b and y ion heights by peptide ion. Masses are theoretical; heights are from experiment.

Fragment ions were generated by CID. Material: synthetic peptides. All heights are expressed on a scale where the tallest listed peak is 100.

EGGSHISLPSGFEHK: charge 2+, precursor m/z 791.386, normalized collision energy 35
244.093/2 (b3), 284.172/2 (y2), 331.125/1 (b4), 391.196/1 (b8²⁺), 401.198/5 (y7²⁺)
413.214/1 (y3), 468.184/3 (b5), 483.238/1 (b10²⁺), 501.256/2 (y9²⁺), 511.749/2 (b11²⁺)
557.798/3 (y10²⁺), 560.283/1 (y4), 581.268/6 (b6), 585.283/3 (b12²⁺), 617.304/3 (y5)
626.328/4 (y11²⁺), 649.804/2 (b13²⁺), 668.300/100 (b7), 669.844/6 (y12²⁺), 698.354/5 (y13²⁺)
704.336/5 (y6), 718.334/8 (b14²⁺), 801.389/11 (y7), 878.437/1 (b9), 914.473/3 (y8)
965.469/1 (b10), 1001.505/13 (y9), 1022.490/5 (b11), 1114.589/3 (y10), 1169.559/1 (b12)
1251.648/1 (y11), 1298.601/3 (b13), 1338.680/1 (y12), 1395.702/1 (y13), 1435.660/1 (b14)
1452.723/1 (y14)

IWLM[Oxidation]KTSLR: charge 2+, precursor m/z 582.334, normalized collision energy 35
175.119/3 (y1), 288.203/4 (y2), 300.171/45 (b2), 375.235/16 (y3), 376.210/7 (y6²⁺)
395.220/1 (b6²⁺), 413.255/12 (b3), 432.752/47 (y7²⁺), 476.283/38 (y4), 495.278/3 (b8²⁺)
525.792/59 (y8²⁺), 560.290/49 (b4), 604.378/33 (y5), 688.385/12 (b5), 751.413/47 (y6)
789.433/7 (b6), 864.497/100 (y7), 876.465/2 (b7), 989.549/7 (b8), 1050.576/3 (y8)

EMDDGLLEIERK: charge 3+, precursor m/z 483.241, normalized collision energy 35
147.113/1 (y1), 152.111/1 (y2²⁺), 261.090/1 (b2), 273.174/2 (y4²⁺), 303.214/2 (y2)
337.695/4 (y5²⁺), 376.117/1 (b3), 394.237/11 (y6²⁺), 432.257/1 (y3), 450.779/4 (y7²⁺)
479.290/1 (y8²⁺), 491.144/1 (b4), 536.803/15 (y9²⁺), 545.341/2 (y4), 594.317/100 (y10²⁺)
651.306/1 (b11²⁺), 659.837/1 (y11²⁺), 661.250/1 (b6), 674.383/2 (y5), 774.334/1 (b7)
787.467/1 (y6), 903.376/1 (b8), 1016.461/1 (b9), 1145.503/1 (b10)

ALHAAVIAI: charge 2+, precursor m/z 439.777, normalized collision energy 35
132.102/14 (y1), 185.128/4 (b2), 197.116/1 (b4²⁺), 203.139/32 (y2), 316.223/9 (y3)
322.187/1 (b3), 338.711/3 (b7²⁺), 374.229/78 (b8²⁺), 393.224/1 (b4), 404.258/1 (y8²⁺)
415.292/1 (y4), 464.262/2 (b5), 486.329/1 (y5), 557.366/1 (y6), 563.330/17 (b6)
676.414/65 (b7), 694.425/1 (y7), 747.451/100 (b8)

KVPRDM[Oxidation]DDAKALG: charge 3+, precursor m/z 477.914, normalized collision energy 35
163.115/1 (b3²⁺), 189.123/2 (y2), 228.171/3 (b2), 230.150/1 (y5²⁺), 241.166/1 (b4²⁺)
260.160/1 (y3), 287.663/1 (y6²⁺), 298.679/1 (b5²⁺), 325.223/1 (b3), 345.177/1 (y7²⁺)
372.197/1 (b6²⁺), 388.255/1 (y4), 459.293/17 (y5), 476.208/1 (y9²⁺), 481.325/1 (b4)
487.224/3 (b8²⁺), 522.743/3 (b9²⁺), 554.259/1 (y10²⁺), 574.320/4 (y6), 586.790/11 (b10²⁺)
596.352/2 (b5), 602.785/100 (y11²⁺), 622.309/7 (b11²⁺), 652.319/22 (y12²⁺), 678.851/2 (b12²⁺)
689.346/1 (y7), 743.387/1 (b6), 836.382/1 (y8), 858.414/1 (b7), 951.409/1 (y9)
973.441/1 (b8), 1044.478/1 (b9)

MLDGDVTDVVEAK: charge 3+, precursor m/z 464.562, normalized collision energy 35
147.113/2 (y1), 174.100/1 (y3²⁺), 218.150/1 (y2), 223.634/1 (y4²⁺), 245.132/1 (b2)
273.168/1 (y5²⁺), 347.193/1 (y3), 360.159/3 (b3), 381.206/3 (y7²⁺), 446.261/18 (y4)
488.253/1 (y9²⁺), 516.764/19 (y10²⁺), 532.207/1 (b5), 545.329/2 (y5), 574.278/41 (y11²⁺)
630.820/100 (y12²⁺), 631.276/100 (b6), 660.356/1 (y6), 732.323/1 (b7), 761.404/1 (y7)
847.350/1 (b8), 946.419/1 (b9), 1032.521/1 (y10)

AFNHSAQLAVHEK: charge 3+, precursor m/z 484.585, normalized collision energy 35
147.113/1 (y1), 207.111/1 (y3²⁺), 219.113/8 (b2), 256.645/3 (y4²⁺), 276.155/8 (y2)
279.127/1 (b5²⁺), 292.164/17 (y5²⁺), 314.646/4 (b6²⁺), 333.156/1 (b3), 348.706/13 (y6²⁺)
378.675/24 (b7²⁺), 412.735/44 (y7²⁺), 413.214/44 (y3), 435.217/37 (b8²⁺), 448.253/11 (y8²⁺)
470.735/17 (b9²⁺), 491.769/2 (y9²⁺), 512.283/68 (y4), 520.270/2 (b10²⁺), 557.247/3 (b5)
560.299/18 (y10²⁺), 583.320/100 (y5), 588.799/15 (b11²⁺), 617.320/46 (y11²⁺), 628.284/10 (b6)
653.320/21 (b12²⁺), 690.855/11 (y12²⁺), 696.404/52 (y6), 756.342/39 (b7), 824.462/3 (y7)
869.426/9 (b8), 895.500/1 (y8), 940.464/5 (b9), 982.532/2 (y9), 1039.532/3 (b10)

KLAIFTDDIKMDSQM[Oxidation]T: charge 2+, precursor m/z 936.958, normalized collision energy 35
313.223/1 (b3), 395.159/1 (y3), 426.307/7 (b4), 452.742/1 (b8²⁺), 482.192/5 (y4)
485.223/1 (y8²⁺), 573.332/6 (b10²⁺), 573.376/6 (b5), 597.218/3 (y5), 600.250/1 (y10²⁺)
674.424/5 (b6), 696.366/2 (b12²⁺), 724.308/2 (y12²⁺), 728.259/6 (y6), 789.451/20 (b7)
803.911/11 (b14²⁺), 816.368/5 (y14²⁺), 856.354/18 (y7), 877.429/46 (b15²⁺), 904.477/100 (b8)
969.438/17 (y8), 1017.562/19 (b9), 1084.465/11 (y9), 1145.656/9 (b10), 1199.492/7 (y10)
1276.697/9 (b11), 1300.540/19 (y11), 1391.724/11 (b12), 1447.608/16 (y12), 1478.756/3 (b13)
1560.692/4 (y13), 1606.815/3 (b14), 1631.729/2 (y14), 1744.813/1 (y15)

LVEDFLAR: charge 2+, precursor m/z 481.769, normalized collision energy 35
175.119/2 (y1), 213.160/24 (b2), 246.156/5 (y2), 253.658/1 (y4²⁺), 342.202/4 (b3)
359.240/4 (y3), 375.693/2 (y6²⁺), 425.227/1 (y7²⁺), 457.229/3 (b4), 506.309/5 (y4)
604.298/2 (b5), 621.336/12 (y5), 717.382/3 (b6), 750.378/100 (y6), 788.419/2 (b7)
849.446/3 (y7)